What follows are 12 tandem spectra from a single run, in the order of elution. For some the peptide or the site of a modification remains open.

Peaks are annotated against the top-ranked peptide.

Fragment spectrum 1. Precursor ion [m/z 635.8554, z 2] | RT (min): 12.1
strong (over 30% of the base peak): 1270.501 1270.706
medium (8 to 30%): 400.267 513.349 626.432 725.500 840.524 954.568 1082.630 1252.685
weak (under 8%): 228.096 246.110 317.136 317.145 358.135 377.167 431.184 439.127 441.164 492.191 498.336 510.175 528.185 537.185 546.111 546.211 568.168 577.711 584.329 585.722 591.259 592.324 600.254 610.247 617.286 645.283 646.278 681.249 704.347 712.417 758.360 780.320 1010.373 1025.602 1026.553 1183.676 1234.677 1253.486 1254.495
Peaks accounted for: 400.267 y3, 513.349 y4, 626.432 y5, 725.500 y6, 840.524 y7, 954.568 y8, 1025.602 y9, 1082.630 y10, 1183.676 y11, 246.110 b3, 317.145 b4, 431.184 b5, 546.211 b6, 645.283 b7, 758.360 b8, 228.096 b3-H2O, 617.286 a7, 1270.706 precursor, 358.135 internal GAND
Suggested sequence: STGANDVIIRPK - very high, 99%
Molecular formula: C54H95N17O18; From protein: Multifunctional fusion protein (secD, B2UL50); Neutral mass: 1269.696 Da; Specificity: one end was not made by the enzyme

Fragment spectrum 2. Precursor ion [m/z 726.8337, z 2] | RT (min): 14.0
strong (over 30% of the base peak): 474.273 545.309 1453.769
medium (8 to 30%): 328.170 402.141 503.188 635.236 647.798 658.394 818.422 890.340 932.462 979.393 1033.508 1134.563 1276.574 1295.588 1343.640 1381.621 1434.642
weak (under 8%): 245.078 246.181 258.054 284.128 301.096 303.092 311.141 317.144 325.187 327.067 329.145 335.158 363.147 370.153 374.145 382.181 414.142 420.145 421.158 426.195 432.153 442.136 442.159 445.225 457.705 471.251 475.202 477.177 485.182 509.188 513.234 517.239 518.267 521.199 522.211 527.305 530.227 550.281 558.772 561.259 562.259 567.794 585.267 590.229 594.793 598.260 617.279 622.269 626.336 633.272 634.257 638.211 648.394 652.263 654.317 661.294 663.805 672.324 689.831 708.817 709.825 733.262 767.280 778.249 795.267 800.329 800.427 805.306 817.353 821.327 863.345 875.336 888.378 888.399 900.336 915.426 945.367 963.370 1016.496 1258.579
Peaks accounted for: 246.181 y2, 474.273 y4, 545.309 y5, 658.394 y6, 818.422 y7, 932.462 y8, 1033.508 y9, 1134.563 y10, 647.798 y11(2+), 1381.621 y12, 521.199 b5, 635.236 b6, 795.267 b7, 979.393 b9, 1016.496 y9-NH3, 558.772 y10-H2O(2+), 1276.574 y11-H2O, 301.096 b3-H2O, 402.141 b4-H2O, 503.188 b5-H2O, 778.249 b7-NH3, 890.340 b8-H2O, 767.280 a7, 317.144 internal TTN, 328.170 internal PMV, 477.177 internal C[Carbamidomethyl]TTN
Suggested sequence: ASC[Carbamidomethyl]TTNC[Carbamidomethyl]LAPMVK - very high, 99%
Molecular formula: C58H101N17O20S3; From protein: Glyceraldehyde-3-phosphate dehydrogenase (Amuc_1417, B2UKW7); Neutral mass: 1451.653 Da; Specificity: one end was not made by the enzyme

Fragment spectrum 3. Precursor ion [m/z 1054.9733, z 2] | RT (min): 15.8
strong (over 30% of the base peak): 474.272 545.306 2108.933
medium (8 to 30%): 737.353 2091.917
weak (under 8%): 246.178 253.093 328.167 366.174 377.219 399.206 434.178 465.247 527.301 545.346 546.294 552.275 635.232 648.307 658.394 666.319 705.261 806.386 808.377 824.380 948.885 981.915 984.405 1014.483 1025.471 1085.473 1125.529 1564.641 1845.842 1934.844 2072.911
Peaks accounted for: 246.178 y2, 377.219 y3, 474.272 y4, 545.306 y5, 658.394 y6, 1125.529 y10, 253.093 b2, 366.174 b3, 465.247 b4, 552.275 b5, 666.319 b6, 737.353 b7, 824.380 b8, 984.405 b9, 1085.473 b10, 1564.641 b14, 981.915 b18(2+), 648.307 b6-H2O, 806.386 b8-H2O, 2108.933 precursor, 328.167 internal PMV, 399.206 internal APMV
Suggested sequence: HDIVSNASC[Carbamidomethyl]TTNC[Trioxidation]LAPMVK - high, 85%; alternatively another sequence or form - very low, 15%
Molecular formula: C84H141N25O32S3; From protein: Glyceraldehyde-3-phosphate dehydrogenase (Amuc_1417, B2UKW7); Neutral mass: 2107.932 Da

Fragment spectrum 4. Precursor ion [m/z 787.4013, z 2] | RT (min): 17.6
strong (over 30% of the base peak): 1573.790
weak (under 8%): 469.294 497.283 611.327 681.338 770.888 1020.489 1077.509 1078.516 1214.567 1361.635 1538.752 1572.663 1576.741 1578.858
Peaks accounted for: 1020.489 y10, 1077.509 y11, 1214.567 y12, 1361.635 y13, 497.283 b4, 611.327 b6, 1573.790 precursor, 1078.516 y11 isotope
Suggested sequence: LVFHGGSGSELSDIR - high, 90%
Molecular formula: C68H108N20O23; From protein: Fructose-bisphosphate aldolase (Amuc_0721, B2UQ23); Neutral mass: 1572.788 Da; Specificity: one end was not made by the enzyme

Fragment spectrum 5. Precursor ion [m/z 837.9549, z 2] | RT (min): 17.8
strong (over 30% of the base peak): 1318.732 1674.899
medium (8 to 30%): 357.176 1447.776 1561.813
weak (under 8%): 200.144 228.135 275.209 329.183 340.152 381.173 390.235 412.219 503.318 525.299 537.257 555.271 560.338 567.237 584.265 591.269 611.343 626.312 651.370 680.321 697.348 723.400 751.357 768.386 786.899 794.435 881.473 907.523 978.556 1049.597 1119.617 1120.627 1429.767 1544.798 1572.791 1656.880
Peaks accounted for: 275.209 y2, 390.235 y3, 503.318 y4, 560.338 y5, 723.400 y6, 794.435 y7, 907.523 y8, 978.556 y9, 1049.597 y10, 525.299 y10(2+), 1120.627 y11, 611.343 y12(2+), 1318.732 y13, 1447.776 y14, 1561.813 y15, 228.135 b2, 357.176 b3, 555.271 b5, 626.312 b6, 697.348 b7, 768.386 b8, 881.473 b9, 1429.767 y14-H2O, 1544.798 y15-NH3, 340.152 b3-NH3, 680.321 b7-NH3, 751.357 b8-NH3, 329.183 a3, 1674.899 precursor, 412.219 internal PTAAA
Suggested sequence: INEPTAAALAYGLDKK - very high, 99%
Molecular formula: C75H123N19O24; From protein: Chaperone protein DnaK (dnaK, B2UKV6); Neutral mass: 1673.895 Da; Specificity: one end was not made by the enzyme

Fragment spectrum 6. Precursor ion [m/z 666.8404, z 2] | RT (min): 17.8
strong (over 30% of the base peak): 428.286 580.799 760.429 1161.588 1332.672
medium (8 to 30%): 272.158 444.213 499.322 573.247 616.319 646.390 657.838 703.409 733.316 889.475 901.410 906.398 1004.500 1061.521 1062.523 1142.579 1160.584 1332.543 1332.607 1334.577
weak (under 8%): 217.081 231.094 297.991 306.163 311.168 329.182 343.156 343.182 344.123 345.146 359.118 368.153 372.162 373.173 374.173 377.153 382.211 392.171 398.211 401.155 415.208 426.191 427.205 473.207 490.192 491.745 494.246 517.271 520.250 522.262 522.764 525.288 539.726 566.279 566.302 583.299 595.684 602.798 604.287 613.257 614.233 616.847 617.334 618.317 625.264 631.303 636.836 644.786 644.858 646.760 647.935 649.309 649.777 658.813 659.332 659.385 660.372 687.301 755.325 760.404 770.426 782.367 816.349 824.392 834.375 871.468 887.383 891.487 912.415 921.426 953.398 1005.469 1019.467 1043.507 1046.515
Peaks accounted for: 428.286 y4, 499.322 y5, 646.390 y6, 703.409 y7, 760.429 y8, 889.475 y9, 1004.500 y10, 1061.521 y11, 1160.584 y12, 580.799 y12(2+), 616.319 y13(2+), 272.158 b3, 329.182 b4, 444.213 b5, 573.247 b6, 687.301 b8, 834.375 b9, 871.468 y9-H2O, 494.246 y10-NH3(2+), 1043.507 y11-H2O, 522.262 y11-H2O(2+), 1142.579 y12-H2O, 311.168 b4-H2O, 426.191 b5-H2O, 816.349 b9-H2O, 887.383 b10-H2O, 657.838 precursor-H2O(2+), 1332.672 precursor, 359.118 internal GDEG, 522.764 y11-H2O(2+) isotope, 1062.523 y11 isotope
Suggested sequence: TAVGDEGGFAPALK - very high, 99%
Molecular formula: C59H93N15O20; From protein: Enolase (eno, A0AAX0WI26); Neutral mass: 1331.666 Da; Specificity: one end was not made by the enzyme

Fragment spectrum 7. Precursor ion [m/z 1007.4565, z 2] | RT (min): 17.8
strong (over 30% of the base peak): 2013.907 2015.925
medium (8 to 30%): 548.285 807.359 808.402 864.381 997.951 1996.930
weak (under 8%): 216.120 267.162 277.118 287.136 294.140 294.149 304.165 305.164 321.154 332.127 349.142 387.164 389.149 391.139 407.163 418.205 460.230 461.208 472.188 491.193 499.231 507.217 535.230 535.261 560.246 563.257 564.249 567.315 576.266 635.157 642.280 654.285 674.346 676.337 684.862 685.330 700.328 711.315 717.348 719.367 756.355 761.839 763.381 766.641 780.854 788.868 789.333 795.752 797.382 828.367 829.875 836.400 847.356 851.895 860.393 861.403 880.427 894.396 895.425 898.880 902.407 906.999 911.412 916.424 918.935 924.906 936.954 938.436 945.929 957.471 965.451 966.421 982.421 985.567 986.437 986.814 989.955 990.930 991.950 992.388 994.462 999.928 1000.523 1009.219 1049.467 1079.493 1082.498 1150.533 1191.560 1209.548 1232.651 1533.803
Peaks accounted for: 294.149 y2, 807.359 y8, 864.381 y9, 1049.467 y11, 407.163 b4, 563.257 b6, 676.337 b7, 763.381 b8, 894.396 b9, 965.451 b10, 1079.493 b11, 1150.533 b12, 788.868 b17(2+), 924.906 b20(2+), 277.118 y2-NH3, 847.356 y9-NH3, 851.895 b19-H2O(2+), 535.261 a6, 2013.907 precursor
Suggested sequence: HDGPGVLSMANAGPGTNGSQF - very high, 99%
Molecular formula: C84H128N26O30S; Neutral mass: 2012.898 Da; Specificity: one end was not made by the enzyme

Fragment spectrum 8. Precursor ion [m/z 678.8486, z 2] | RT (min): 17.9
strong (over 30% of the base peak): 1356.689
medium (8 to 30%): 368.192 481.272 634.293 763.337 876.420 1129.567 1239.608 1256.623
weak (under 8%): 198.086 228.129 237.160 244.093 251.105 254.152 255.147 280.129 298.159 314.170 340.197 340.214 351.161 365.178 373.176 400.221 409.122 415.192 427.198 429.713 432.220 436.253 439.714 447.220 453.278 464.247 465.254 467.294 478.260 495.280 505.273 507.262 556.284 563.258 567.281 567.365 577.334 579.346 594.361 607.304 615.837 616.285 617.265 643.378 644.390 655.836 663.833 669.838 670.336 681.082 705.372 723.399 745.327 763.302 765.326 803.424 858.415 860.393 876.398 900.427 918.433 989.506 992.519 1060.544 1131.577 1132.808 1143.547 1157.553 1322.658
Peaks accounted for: 432.220 y3, 563.258 y4, 634.293 y5, 763.337 y6, 876.420 y7, 989.506 y8, 1060.544 y9, 1129.567 y10, 368.192 b4, 481.272 b5, 594.361 b6, 723.399 b7, 415.192 y3-NH3, 616.285 y5-H2O, 617.265 y5-NH3, 745.327 y6-H2O, 858.415 y7-H2O, 429.713 y7-H2O(2+), 556.284 y10-H2O(2+), 1239.608 y11-H2O, 280.129 b3-NH3, 351.161 b4-NH3, 464.247 b5-NH3, 577.334 b6-NH3, 340.197 a4, 453.278 a5, 669.838 precursor-H2O(2+), 670.336 precursor-NH3(2+), 1356.689 precursor, 198.086 internal QS[Dehydrated], 314.170 internal LEA
Suggested sequence: VQS[Dehydrated]ALLEAMQER - high, 90%
Molecular formula: C57H97N17O19S; From protein: ATPase associated with various cellular activities AAA_3 (Amuc_1781, B2UMP3); Neutral mass: 1355.683 Da

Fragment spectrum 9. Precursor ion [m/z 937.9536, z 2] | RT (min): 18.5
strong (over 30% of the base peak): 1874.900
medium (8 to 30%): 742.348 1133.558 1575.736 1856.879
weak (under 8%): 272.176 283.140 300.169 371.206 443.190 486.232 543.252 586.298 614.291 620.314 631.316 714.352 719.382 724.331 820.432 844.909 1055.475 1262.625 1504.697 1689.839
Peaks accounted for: 620.314 y5, 719.382 y6, 820.432 y7, 1133.558 y10, 631.316 y11(2+), 1504.697 y14, 1575.736 y15, 844.909 y16(2+), 300.169 b2, 371.206 b3, 486.232 b4, 543.252 b5, 614.291 b6, 742.348 b7, 1055.475 b10, 724.331 b7-H2O, 272.176 a2, 586.298 a6, 714.352 a7, 1874.900 precursor
Suggested sequence: WLAN[Deamidated]GAQPSETVNSMIR - very high, 99%
Molecular formula: C80H127N23O27S; From protein: Small ribosomal subunit protein bS16 (rpsP, B2UMG5); Neutral mass: 1873.893 Da

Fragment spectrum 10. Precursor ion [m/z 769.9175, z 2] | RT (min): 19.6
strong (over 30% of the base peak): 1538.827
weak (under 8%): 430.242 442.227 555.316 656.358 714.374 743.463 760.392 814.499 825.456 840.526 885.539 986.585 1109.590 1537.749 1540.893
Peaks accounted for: 430.242 y3, 825.456 y7, 714.374 b6, 1109.590 b10, 1538.827 precursor
Suggested sequence: ITVERDPANLPWK - low, 60%; alternatively another sequence or form - low, 40%
Neutral mass: 1537.820 Da

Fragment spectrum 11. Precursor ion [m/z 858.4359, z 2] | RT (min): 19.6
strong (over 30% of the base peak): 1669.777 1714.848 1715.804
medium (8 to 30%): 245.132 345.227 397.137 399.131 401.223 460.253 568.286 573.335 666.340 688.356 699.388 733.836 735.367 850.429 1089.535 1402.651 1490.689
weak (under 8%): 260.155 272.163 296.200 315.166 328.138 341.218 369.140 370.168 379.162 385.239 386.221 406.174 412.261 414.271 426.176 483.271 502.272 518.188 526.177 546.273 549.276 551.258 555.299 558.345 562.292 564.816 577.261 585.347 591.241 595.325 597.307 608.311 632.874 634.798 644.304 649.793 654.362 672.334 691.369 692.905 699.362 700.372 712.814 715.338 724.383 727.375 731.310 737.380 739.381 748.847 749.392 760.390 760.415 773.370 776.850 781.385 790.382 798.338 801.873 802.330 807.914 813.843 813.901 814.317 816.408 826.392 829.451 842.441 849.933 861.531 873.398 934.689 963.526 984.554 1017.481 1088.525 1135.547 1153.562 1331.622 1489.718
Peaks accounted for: 345.227 y3, 460.253 y4, 573.335 y5, 688.356 y6, 1017.481 y9, 1088.525 y10, 1331.622 y12, 1402.651 y13, 1489.718 y14, 385.239 b4, 699.388 b7, 296.200 b3-H2O, 849.933 precursor-NH3(2+)
Suggested sequence: ILSAGWAEEADIN[Deamidated]GLR - high, 85%; alternatively another sequence or form - very low, 15%
Molecular formula: C75H118N20O26; From protein: phosphoglycolate phosphatase (Amuc_0718, B2UQ20); Neutral mass: 1714.857 Da

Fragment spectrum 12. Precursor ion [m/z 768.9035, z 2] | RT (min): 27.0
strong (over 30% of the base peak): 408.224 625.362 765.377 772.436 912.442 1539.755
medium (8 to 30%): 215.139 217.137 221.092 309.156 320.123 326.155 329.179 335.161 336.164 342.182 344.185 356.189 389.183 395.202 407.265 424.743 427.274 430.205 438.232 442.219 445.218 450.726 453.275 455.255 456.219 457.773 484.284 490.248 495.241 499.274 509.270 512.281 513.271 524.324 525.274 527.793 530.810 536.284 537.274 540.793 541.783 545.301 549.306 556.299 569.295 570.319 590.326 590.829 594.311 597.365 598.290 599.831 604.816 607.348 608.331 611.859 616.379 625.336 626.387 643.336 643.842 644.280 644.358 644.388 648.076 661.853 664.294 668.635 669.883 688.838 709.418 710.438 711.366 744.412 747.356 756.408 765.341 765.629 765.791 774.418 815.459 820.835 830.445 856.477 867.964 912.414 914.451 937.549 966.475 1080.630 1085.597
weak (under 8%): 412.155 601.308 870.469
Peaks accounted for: 765.377 y8, 912.442 y9, 342.182 b4, 455.255 b5, 512.281 b6, 625.362 b7, 772.436 b8, 747.356 y8-H2O, 438.232 b5-NH3, 607.348 b7-H2O, 608.331 b7-NH3, 484.284 a6, 597.365 a7, 329.179 internal AGTV
Suggested sequence: QGGVLGIFPAGTVSSF - high, 85%; alternatively another sequence or form - very low, 15%
Molecular formula: C71H109N17O21; From protein: Phospholipid/glycerol acyltransferase (Amuc_0593, B2UPF3); Neutral mass: 1535.792 Da; Specificity: one end was not made by the enzyme

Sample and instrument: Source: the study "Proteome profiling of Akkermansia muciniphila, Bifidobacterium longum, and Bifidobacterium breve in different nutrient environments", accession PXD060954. The sample originates from Akkermansia muciniphila ATCC BAA-835. Digested with trypsin. Instrument used: timsTOF Pro.